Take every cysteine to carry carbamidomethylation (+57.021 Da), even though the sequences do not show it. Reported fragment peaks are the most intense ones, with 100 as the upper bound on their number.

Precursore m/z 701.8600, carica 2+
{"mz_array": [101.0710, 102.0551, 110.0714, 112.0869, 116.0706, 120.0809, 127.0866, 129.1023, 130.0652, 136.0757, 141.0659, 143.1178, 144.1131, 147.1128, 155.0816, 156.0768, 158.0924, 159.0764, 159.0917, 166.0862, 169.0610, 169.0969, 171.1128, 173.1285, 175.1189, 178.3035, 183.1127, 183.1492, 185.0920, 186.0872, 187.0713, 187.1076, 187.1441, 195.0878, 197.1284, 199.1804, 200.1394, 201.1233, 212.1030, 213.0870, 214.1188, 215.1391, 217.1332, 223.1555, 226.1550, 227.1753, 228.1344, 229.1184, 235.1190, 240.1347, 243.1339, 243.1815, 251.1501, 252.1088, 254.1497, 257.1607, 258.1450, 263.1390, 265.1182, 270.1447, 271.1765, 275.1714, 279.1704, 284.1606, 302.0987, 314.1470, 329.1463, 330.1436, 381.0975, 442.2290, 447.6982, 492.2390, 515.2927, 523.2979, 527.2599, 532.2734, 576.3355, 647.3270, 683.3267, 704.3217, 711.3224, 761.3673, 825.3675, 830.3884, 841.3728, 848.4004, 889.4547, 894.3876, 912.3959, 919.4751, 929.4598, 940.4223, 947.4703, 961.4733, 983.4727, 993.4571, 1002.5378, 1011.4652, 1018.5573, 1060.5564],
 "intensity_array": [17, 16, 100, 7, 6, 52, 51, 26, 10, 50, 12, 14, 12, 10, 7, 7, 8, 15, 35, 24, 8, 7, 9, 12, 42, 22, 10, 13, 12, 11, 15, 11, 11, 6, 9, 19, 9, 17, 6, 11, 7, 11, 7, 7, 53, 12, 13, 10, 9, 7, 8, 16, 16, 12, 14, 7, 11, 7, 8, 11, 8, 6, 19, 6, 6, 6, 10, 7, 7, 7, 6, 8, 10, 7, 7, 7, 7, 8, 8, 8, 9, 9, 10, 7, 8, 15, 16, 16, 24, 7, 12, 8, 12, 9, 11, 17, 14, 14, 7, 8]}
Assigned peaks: 101.0710 imm. Q; 110.0714 imm. H; 120.0809 imm. F; 158.0924 a2; 166.0862 y1; 169.0610 b2-NH3; 186.0872 b2; 279.1704 y2; 314.1470 b3; 447.6982 b8-H2O++; 647.3270 b6-CH4SO; 683.3267 a6; 711.3224 b6; 761.3673 b7-CH4SO; 825.3675 b7; 848.4004 b8-CH4SO; 894.3876 b8-H2O; 912.3959 b8; 947.4703 b9-CH4SO; 983.4727 a9; 993.4571 b9-H2O; 1011.4652 b9; 1060.5564 b10-CH4SO
Hits:
- ANQM[Oxidation]LHNSVILF | 90%
Mods: oxidation on M4 | Elemental formula: C62H99N17O18S | Calculated monoisotopic mass: 1401.7075 Da | Bonds covered: 8 of 11 | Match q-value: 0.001 | Protein match: Sulfatase N-terminal domain-containing protein (O3P69_000844, A0AAW0USB5) | Observed mass: 1401.705 Da | Residues whose order the peaks leave open: A1-N2, M4-H6

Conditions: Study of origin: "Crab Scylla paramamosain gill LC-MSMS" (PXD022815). The biological material was derived from Scylla paramamosain. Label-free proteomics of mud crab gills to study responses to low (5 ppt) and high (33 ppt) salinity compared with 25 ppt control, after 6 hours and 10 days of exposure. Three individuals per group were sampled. Proteolytic enzyme: trypsin. Acquisition details: instrument Orbitrap Fusion Lumos, fragmentation HCD.